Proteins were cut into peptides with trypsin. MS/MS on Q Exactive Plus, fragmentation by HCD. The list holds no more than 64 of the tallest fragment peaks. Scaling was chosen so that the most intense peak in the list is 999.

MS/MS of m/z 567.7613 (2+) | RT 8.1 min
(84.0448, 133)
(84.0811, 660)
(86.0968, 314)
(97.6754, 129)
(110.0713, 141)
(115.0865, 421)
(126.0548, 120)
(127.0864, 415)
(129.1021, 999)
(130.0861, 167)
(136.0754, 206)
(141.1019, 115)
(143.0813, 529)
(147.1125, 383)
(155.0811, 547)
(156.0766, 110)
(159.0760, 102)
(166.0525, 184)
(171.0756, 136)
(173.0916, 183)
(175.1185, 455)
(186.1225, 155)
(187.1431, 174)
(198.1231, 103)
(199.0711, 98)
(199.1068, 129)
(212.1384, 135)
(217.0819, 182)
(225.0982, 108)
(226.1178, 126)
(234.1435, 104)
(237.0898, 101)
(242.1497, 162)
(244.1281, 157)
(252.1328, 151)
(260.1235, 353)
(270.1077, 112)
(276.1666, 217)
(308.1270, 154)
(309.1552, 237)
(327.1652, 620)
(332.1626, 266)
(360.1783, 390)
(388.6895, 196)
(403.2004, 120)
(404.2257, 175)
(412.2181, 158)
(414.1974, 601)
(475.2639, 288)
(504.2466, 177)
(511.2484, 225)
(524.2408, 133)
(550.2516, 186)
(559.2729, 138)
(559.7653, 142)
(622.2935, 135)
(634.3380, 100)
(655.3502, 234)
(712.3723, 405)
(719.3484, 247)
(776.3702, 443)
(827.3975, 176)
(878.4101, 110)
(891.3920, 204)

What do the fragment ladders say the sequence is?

Precursor m/z = 567.7613, charge = 2+, neutral mass = 1133.508 Da.

y ions read from the C-terminal end; the starting point is water plus a proton (19.018):
y1 175.1185: +156.1007 = R
y2 276.1666: +101.0481 = T
y3 404.2257: +128.0591 = Q
y4 475.2639: +71.0382 = A
y5 622.2935: +147.0296 = M(+15.99)
y6 719.3484: +97.0549 = P
y7 776.3702: +57.0218 = G
y8 891.3920: +115.0218 = D
From the final y ion to the full peptide (MH+): 243.12 = a mass that would fit D + K, or R + S

b series from the N-terminal end, starting value H+ (1.007):
b2 143.0813: +142.0740 = maybe A + A
b3 244.1281: +101.0468 = T

Combined: (142.0740 Da)TDGPM(ox)AQTR. These steps give only the mass of each gap.

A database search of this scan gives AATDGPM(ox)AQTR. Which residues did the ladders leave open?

The gap of 142.0740 is AA, calculated 142.074.
Calculated mass 1133.514 Da; observed 1133.508 Da.

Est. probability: 99%
Fragment ions:
175.12  y1
276.17  y2
404.23  y3
475.26  y4
622.29  y5
719.35  y6
360.18  y6++
776.37  y7
388.69  y7++
891.39  y8
143.08  b2
244.13  b3
655.35  y6-CH4SO
712.37  y7-CH4SO
827.40  y8-CH4SO
226.12  b3-H2O
115.09  a2
270.11  internal DGP
84.04  Imm-Q-NH3